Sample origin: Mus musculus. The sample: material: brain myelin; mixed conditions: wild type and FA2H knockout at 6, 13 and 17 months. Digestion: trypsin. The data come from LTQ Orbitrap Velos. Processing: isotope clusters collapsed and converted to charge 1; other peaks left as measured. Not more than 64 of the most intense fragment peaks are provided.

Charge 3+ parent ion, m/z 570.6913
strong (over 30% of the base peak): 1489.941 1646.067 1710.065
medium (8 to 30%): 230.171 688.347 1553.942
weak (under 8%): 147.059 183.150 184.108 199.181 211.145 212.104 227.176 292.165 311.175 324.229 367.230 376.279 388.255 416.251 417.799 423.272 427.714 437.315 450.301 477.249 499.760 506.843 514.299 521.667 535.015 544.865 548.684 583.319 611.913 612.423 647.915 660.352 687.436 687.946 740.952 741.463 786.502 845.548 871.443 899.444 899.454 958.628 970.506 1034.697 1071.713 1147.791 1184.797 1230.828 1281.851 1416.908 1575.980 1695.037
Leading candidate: (+229.16)-WM(+15.99)LSLTK(+229.16)K(+229.16)
Reliability: fairly confident
Could also be: none
Calculated mass: 1709.0518 Da | Matched intensity: 28% | Backbone bonds with an ion: 5 of 7 | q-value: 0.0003 | From protein: 2',3'-cyclic-nucleotide 3'-phosphodiesterase (Cnp, P16330) | Protein positions: 379-386 | Organism: Mus musculus | Measured neutral mass: 1709.052 Da | Residues whose order the peaks leave open: S4-L5, T6-K7
Peak labels: 230.171 whole tag, 376.279 y1, 388.255 a1, 416.251 b1, 417.799 y3 2+, 647.915 y7 2+, 1034.697 y5, 1147.791 y6, 1230.828 y7-CH4SO, 1710.065 parent